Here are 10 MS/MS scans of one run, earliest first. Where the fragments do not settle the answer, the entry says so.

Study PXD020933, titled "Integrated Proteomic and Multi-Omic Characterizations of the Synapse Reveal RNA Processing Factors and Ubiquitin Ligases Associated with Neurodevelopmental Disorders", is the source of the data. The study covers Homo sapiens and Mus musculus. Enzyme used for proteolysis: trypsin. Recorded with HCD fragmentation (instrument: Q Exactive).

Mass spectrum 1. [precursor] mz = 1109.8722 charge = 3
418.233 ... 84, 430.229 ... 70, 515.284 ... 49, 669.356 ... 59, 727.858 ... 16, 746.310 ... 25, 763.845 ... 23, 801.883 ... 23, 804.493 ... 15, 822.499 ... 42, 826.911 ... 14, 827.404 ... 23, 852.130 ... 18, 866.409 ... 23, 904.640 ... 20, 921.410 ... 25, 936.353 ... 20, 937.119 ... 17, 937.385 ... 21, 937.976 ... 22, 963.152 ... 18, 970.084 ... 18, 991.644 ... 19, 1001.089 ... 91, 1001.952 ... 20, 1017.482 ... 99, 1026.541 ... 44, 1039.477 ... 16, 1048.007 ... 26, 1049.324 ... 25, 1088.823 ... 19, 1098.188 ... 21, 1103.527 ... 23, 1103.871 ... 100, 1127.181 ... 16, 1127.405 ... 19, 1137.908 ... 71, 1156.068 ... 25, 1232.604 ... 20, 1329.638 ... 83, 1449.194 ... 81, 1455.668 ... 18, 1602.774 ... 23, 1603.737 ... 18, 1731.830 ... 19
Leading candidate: KTEAPAAPAAQETKSDGAPASDSKPGSSEAAPSSK as its M+1 isotope
Estimated probability: 60%
Fragment ions: 418.233: y(4) | 430.229: b(4) | 669.356: b(7) | 801.883: y(17)^2 | 827.404: b(17)^2 | 937.976: b(20)-H2O^2 | 1017.482: y(11) | 1039.477: b(22)-NH3^2 | 1048.007: b(22)^2 | 1103.527: precursor-H2O^3 | 1103.871: precursor-NH3^3 | 1232.604: y(13) | 1329.638: y(28)^2 | 1449.194: y(31)^2 | 1602.774: y(17)

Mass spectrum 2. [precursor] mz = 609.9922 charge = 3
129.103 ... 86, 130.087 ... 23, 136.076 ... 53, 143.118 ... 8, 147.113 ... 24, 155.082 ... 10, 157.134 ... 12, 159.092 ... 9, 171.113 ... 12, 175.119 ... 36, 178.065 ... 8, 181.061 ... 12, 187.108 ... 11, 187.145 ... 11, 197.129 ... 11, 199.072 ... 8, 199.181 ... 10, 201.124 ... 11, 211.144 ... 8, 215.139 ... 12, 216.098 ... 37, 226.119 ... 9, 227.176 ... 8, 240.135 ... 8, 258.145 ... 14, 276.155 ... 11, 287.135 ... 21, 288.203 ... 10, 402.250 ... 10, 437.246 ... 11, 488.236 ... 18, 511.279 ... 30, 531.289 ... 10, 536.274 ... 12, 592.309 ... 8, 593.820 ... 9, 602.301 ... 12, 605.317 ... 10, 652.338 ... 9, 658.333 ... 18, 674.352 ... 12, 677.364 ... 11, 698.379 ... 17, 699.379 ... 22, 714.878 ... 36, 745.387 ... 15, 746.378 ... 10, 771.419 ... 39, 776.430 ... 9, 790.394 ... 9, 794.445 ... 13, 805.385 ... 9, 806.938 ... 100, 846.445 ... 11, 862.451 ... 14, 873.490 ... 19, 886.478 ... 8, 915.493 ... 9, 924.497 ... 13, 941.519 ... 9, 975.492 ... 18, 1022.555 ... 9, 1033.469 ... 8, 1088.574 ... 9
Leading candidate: SQALLERDGLAE[Methyl]EVQR
Estimated probability: 85%
Theoretical neutral mass: 1826.9486 Da
Explained intensity: 35%
Residues the ladder does not order: S1-Q2, R7-D8, G9-L10, V14-Q15
Fragment ions: 175.119: y(1) | 199.072: b(2)-NH3 | 216.098: b(2) | 287.135: b(3) | 402.250: y(3) | 531.289: y(4) | 593.820: y(10)^2 | 658.333: y(11)^2 | 674.352: y(5) | 714.878: y(12)^2 | 745.387: y(6) | 771.419: y(13)^2 | 806.938: y(14)^2 | 862.451: y(15)-NH3^2 | 915.493: y(8)

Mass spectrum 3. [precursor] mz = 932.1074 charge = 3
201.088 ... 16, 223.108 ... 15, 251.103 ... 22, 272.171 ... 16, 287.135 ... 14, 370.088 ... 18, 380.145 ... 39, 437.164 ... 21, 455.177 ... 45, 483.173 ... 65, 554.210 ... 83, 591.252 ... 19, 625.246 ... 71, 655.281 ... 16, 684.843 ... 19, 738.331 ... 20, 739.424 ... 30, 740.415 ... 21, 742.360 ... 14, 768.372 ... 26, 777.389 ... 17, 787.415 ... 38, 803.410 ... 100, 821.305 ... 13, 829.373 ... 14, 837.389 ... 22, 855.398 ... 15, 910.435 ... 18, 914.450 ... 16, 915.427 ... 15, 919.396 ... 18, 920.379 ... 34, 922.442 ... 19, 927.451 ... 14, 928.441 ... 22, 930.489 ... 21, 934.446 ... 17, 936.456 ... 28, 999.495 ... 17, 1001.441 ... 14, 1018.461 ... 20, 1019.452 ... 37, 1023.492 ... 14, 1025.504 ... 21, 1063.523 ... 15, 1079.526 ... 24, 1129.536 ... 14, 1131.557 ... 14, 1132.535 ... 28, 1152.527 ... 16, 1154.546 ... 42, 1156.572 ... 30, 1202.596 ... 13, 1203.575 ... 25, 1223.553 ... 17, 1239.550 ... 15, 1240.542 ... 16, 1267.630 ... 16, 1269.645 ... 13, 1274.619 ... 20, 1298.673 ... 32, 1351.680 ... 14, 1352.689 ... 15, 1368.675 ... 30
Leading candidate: AYHEQLTVAE[Methyl]ITNAC[Carbamidomethyl]FEPANQM[Oxidation]VK
Estimated probability: 35%
Fragment ions: 742.360: b(6) | 803.410: y(7) | 914.450: y(8)-H2O | 915.427: y(8)-NH3 | 1018.461: y(18)-NH3^2 | 1079.526: y(9) | 1156.572: b(10) | 1203.575: y(21)-NH3^2 | 1239.550: y(10) | 1269.645: b(11) | 1352.689: b(12)-H2O

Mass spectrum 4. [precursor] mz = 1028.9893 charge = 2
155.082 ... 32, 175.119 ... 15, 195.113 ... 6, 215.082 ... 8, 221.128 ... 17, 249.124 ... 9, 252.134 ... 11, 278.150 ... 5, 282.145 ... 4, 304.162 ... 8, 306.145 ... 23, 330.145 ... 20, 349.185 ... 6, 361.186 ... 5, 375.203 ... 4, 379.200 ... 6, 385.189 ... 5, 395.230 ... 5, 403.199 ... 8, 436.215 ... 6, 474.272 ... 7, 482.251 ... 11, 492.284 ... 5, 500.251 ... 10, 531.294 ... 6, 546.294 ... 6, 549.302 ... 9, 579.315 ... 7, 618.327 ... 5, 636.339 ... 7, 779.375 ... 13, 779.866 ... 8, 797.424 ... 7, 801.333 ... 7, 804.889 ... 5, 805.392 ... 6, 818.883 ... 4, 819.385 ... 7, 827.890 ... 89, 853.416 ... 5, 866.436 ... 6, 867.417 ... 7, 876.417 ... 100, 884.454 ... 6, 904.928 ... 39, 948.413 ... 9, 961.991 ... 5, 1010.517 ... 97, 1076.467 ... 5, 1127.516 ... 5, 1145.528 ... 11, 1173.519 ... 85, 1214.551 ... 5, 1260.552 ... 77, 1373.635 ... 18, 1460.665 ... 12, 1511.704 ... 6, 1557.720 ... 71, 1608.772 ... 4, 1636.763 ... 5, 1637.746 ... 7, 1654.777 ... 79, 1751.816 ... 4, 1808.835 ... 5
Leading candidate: TFGPPPSLSPGAFSYS[Formyl]SSSR
Estimated probability: 45%
Other candidates: TFGPPPSLSPGAFS[Formyl]YSSSSR (40%)
Too few site-determining ions to place the modification firmly.
Fragment ions for the leading candidate: 155.082: internal-GP | 175.119: y(1) | 195.113: internal-PP | 221.128: a(2) | 249.124: b(2) | 252.134: internal-GPP | 278.150: a(3) | 282.145: internal-PPS | 306.145: b(3) | 349.185: y(3) | 375.203: a(4) | 379.200: internal-PPPS | 385.189: b(4)-H2O | 395.230: internal-PPSL | 403.199: b(4) | 436.215: y(4) | 492.284: internal-PPPSL | 500.251: b(5) | 579.315: internal-PPPSLS | 797.424: b(8) | 801.333: y(7) | 818.883: y(16)-H2O^2 | 819.385: y(16)-NH3^2 | 827.890: y(16)^2 | 866.436: b(9)-H2O | 867.417: y(17)-H2O^2 | 876.417: y(17)^2 | 884.454: b(9) | 904.928: y(18)^2 | 948.413: y(8) | 1076.467: y(10) | 1173.519: y(11) | 1260.552: y(12) | 1373.635: y(13) | 1460.665: y(14) | 1557.720: y(15) | 1636.763: y(16)-H2O | 1637.746: y(16)-NH3 | 1654.777: y(16) | 1751.816: y(17) | 1808.835: y(18)

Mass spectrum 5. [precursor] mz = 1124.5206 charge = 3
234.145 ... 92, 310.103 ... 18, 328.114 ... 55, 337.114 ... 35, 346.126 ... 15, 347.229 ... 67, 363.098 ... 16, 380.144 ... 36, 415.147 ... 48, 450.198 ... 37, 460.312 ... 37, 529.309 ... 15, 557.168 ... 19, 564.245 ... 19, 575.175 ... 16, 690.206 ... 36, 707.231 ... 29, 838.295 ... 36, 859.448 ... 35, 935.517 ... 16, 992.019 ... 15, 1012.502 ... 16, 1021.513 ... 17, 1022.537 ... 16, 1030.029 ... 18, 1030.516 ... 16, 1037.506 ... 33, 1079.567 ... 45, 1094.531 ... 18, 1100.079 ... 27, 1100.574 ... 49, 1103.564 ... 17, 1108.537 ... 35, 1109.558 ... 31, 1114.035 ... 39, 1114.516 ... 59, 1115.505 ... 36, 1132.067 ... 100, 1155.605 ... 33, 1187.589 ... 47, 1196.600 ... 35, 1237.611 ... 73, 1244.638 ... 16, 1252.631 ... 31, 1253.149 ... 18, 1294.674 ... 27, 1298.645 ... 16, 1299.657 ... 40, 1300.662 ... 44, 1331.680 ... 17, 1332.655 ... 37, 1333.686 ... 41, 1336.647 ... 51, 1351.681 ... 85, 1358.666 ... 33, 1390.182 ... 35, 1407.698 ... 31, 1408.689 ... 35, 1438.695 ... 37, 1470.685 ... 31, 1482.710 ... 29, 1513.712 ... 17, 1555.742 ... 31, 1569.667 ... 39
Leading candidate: ESESC[Carbamidomethyl]DC[Carbamidomethyl]LQGFQLTHS[Formyl]LGGGTGSGM[Oxidation]GTLLISK
Estimated probability: 30%
Other candidates: ESESC[Carbamidomethyl]DC[Carbamidomethyl]LQGFQLT[Formyl]HSLGGGTGSGM[Oxidation]GTLLISK (10%)
Too few site-determining ions to place the modification firmly.
Fragment ions for the leading candidate: 234.145: y(2) | 328.114: b(3)-H2O | 346.126: b(3) | 347.229: y(3) | 363.098: internal-SC[Carbamidomethyl]D | 415.147: b(4)-H2O | 460.312: y(4) | 575.175: b(5)-H2O | 690.206: b(6)-H2O | 935.517: y(9) | 1021.513: y(21)-NH3^2 | 1022.537: y(10) | 1030.029: y(21)^2 | 1079.567: y(11) | 1100.079: y(23)-CH4SO^2 | 1100.574: y(23)-CH4SO^2 13C | 1103.564: y(22)^2 | 1132.067: y(23)^2 | 1187.589: y(24)-NH3^2 | 1252.631: y(25)^2 | 1294.674: y(14) | 1300.662: y(26)-CH4SO^2 | 1332.655: y(26)^2 | 1333.686: y(15)-H2O | 1351.681: y(15) | 1390.182: y(27)^2 | 1513.712: y(29)^2 | 1569.667: b(30)^2

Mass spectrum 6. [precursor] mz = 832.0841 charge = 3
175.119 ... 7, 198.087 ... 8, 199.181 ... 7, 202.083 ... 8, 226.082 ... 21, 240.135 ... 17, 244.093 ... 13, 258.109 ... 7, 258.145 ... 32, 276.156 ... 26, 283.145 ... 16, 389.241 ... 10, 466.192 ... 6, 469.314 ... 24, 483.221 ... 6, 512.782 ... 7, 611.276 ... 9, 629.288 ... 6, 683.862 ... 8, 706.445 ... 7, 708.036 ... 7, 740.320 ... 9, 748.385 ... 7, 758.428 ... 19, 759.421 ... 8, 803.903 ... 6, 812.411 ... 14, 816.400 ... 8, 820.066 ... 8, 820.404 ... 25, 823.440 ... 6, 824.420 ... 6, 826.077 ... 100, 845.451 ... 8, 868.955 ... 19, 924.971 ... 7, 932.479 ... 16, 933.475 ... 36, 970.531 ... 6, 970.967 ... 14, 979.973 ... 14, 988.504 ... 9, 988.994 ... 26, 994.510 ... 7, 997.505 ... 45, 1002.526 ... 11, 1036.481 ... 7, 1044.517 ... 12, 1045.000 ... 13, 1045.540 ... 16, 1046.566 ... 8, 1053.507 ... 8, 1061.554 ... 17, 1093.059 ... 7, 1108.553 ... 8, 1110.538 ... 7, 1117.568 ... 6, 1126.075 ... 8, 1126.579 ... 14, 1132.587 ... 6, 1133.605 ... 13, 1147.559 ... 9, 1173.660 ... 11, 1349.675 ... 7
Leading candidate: [Acetyl]-SNEKQELQELNDRFANFIEK
Estimated probability: 90%
Theoretical neutral mass: 2493.2136 Da
Explained intensity: 59%
Residues the ladder does not order: S1-N2, L10-D12, R13-N16, E19-K20
Fragment ions: 226.082: b(2)-H2O | 244.093: b(2) | 258.109: internal-QE | 258.145: y(2)-H2O | 276.156: y(2) | 389.241: y(3) | 483.221: b(4)-H2O | 512.782: y(8)^2 | 611.276: b(5)-H2O | 629.288: b(5) | 683.862: y(11)^2 | 708.036: y(17)^3 | 740.320: b(6)-H2O | 748.385: y(12)^2 | 803.903: y(13)-NH3^2 | 812.411: y(13)^2 | 826.077: precursor-H2O^3 | 868.955: y(14)^2 | 924.971: y(15)-NH3^2 | 933.475: y(15)^2 | 970.967: b(16)-H2O^2 | 979.973: b(16)^2 | 988.504: y(16)-H2O^2 | 988.994: y(16)-NH3^2 | 997.505: y(16)^2 | 1053.507: b(17)^2 | 1061.554: y(17)^2 | 1117.568: y(18)-NH3^2 | 1126.075: y(18)^2 | 1126.579: y(18)^2 13C

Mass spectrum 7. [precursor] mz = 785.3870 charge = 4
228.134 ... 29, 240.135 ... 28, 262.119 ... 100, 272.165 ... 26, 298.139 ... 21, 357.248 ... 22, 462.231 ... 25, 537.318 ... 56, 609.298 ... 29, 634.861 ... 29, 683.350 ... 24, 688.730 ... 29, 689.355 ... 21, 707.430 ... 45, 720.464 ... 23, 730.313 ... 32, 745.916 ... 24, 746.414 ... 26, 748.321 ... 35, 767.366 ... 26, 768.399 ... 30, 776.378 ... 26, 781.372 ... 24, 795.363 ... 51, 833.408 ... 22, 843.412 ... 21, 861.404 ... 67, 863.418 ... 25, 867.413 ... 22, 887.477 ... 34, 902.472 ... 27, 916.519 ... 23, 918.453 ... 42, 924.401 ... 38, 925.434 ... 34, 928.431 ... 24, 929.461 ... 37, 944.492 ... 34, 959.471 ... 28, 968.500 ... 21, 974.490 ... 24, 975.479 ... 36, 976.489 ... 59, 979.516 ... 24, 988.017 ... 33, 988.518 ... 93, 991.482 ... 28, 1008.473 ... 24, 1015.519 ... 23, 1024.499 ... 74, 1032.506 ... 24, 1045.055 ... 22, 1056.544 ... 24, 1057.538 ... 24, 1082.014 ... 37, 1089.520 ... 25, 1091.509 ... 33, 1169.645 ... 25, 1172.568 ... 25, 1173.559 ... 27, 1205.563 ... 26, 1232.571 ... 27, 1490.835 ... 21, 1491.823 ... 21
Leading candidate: unassigned

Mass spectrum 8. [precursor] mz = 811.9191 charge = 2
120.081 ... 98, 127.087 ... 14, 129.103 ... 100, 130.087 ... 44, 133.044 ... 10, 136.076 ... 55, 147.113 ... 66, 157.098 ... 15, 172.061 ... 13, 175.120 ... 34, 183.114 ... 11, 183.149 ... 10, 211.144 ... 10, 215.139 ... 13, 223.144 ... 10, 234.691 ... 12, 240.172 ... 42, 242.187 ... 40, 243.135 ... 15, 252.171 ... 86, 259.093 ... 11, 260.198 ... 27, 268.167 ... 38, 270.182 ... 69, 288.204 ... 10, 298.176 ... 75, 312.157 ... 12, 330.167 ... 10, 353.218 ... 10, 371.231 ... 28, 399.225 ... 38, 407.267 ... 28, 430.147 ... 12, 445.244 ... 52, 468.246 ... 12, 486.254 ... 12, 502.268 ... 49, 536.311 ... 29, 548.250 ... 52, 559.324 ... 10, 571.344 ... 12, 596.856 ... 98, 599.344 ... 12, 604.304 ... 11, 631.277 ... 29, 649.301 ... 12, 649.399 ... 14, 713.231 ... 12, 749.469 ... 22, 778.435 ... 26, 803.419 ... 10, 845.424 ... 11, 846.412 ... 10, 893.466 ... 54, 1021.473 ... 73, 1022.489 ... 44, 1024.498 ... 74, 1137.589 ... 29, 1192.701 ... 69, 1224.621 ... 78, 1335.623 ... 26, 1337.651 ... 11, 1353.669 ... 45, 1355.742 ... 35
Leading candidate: [Formyl]-KIESLMDEIEFLK
Estimated probability: 85%
Theoretical neutral mass: 1621.8273 Da
Explained intensity: 52%
Residues the ladder does not order: none
Fragment ions: 120.081: imm(F) | 129.103: a(1) | 130.087: y(1)-NH3 | 147.113: y(1) | 157.098: b(1) | 215.139: internal-IE-CO | 242.187: a(2) | 243.135: internal-IE | 252.171: b(2)-H2O | 260.198: y(2) | 270.182: b(2) | 312.157: internal-IES-H2O | 330.167: internal-IES | 371.231: a(3) | 399.225: b(3) | 407.267: y(3) | 468.246: b(4)-H2O | 486.254: b(4) | 536.311: y(4) | 571.344: a(5) | 599.344: b(5) | 604.304: y(10)-NH3^2 | 649.399: y(5) | 778.435: y(6) | 893.466: y(7) | 1024.498: y(8) | 1137.589: y(9) | 1224.621: y(10) | 1353.669: y(11)

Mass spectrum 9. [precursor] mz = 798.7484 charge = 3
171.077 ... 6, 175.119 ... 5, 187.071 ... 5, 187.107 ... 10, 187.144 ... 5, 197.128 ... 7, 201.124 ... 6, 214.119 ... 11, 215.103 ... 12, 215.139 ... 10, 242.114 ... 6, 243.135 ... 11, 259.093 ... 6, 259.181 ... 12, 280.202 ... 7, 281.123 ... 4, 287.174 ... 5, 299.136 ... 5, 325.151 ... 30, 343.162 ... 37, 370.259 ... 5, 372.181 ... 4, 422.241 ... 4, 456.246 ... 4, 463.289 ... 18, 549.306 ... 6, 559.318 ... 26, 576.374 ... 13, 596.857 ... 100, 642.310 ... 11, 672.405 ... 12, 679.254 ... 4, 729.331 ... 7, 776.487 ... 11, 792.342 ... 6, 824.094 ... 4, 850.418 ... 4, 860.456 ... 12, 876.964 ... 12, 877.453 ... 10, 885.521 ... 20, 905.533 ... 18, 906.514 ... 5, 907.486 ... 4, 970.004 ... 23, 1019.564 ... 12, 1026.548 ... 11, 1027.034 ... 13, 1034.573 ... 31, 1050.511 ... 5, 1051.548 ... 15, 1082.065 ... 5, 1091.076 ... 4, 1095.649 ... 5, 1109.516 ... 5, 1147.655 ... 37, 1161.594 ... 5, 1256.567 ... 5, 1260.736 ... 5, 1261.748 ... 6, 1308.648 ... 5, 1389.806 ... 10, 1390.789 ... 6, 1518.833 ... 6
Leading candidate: [Delta:H(2)C(2)]-TSQIGESFEEILEETVISTKK
Estimated probability: 85%
Theoretical neutral mass: 2393.2214 Da
Explained intensity: 48%
Residues the ladder does not order: T1-S2, G5-E6, T15-V16, S18-K21
Fragment ions: 187.071: internal-GE | 187.107: a(2) | 201.124: internal-TV | 215.103: b(2) | 215.139: internal-EI-CO | 243.135: internal-EI | 259.093: internal-EE | 325.151: b(3)-H2O | 343.162: b(3) | 456.246: b(4) | 463.289: y(4) | 576.374: y(5) | 642.310: b(6) | 729.331: b(7) | 776.487: y(7) | 876.964: y(15)^2 | 905.533: y(8) | 970.004: y(17)^2 | 1026.548: y(18)^2 | 1034.573: y(9) | 1082.065: y(19)-NH3^2 | 1147.655: y(10) | 1260.736: y(11) | 1261.748: y(11) 13C | 1389.806: y(12) | 1518.833: y(13)

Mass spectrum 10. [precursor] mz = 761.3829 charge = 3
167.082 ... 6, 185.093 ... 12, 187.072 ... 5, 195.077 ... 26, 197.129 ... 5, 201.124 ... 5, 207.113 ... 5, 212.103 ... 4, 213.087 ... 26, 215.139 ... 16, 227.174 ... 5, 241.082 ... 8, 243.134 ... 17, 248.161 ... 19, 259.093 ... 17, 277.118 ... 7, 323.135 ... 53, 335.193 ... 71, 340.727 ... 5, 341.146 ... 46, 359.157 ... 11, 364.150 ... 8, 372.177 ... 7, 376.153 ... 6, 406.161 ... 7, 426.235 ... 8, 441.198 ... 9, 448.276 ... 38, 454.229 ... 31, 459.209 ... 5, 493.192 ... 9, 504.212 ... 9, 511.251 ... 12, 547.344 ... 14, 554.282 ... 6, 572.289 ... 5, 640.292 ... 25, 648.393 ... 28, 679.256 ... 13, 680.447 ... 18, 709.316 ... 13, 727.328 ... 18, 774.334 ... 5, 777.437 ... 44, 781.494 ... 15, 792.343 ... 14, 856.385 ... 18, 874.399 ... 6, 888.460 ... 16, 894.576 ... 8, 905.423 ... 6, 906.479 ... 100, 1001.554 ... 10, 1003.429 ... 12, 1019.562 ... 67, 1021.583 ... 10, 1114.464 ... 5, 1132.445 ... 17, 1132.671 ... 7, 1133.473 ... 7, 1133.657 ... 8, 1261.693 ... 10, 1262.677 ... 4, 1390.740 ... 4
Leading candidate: [Acetyl]-TSQIGESFEEILEETVISTK
Estimated probability: 75%
Fragment ions: 187.072: internal-GE | 201.124: internal-TV | 213.087: b(2)-H2O | 215.139: internal-EI-CO | 227.174: internal-IL | 241.082: internal-EE-H2O | 243.134: internal-EI | 248.161: y(2) | 259.093: internal-EE | 277.118: internal-FE | 335.193: y(3) | 341.146: b(3)-H2O | 359.157: b(3) | 364.150: internal-ESF | 372.177: internal-EEI | 406.161: internal-FEE | 448.276: y(4) | 454.229: b(4)-H2O | 459.209: internal-EETV | 493.192: internal-ESFE | 511.251: b(5)-H2O | 547.344: y(5) | 640.292: b(6)-H2O | 648.393: y(6) | 727.328: b(7)-H2O | 777.437: y(7) | 874.399: b(8)-H2O | 888.460: y(8)-H2O | 906.479: y(8) | 1001.554: y(9)-H2O | 1003.429: b(9)-H2O | 1019.562: y(9) | 1133.473: b(10)-NH3 | 1261.693: y(11) | 1390.740: y(12)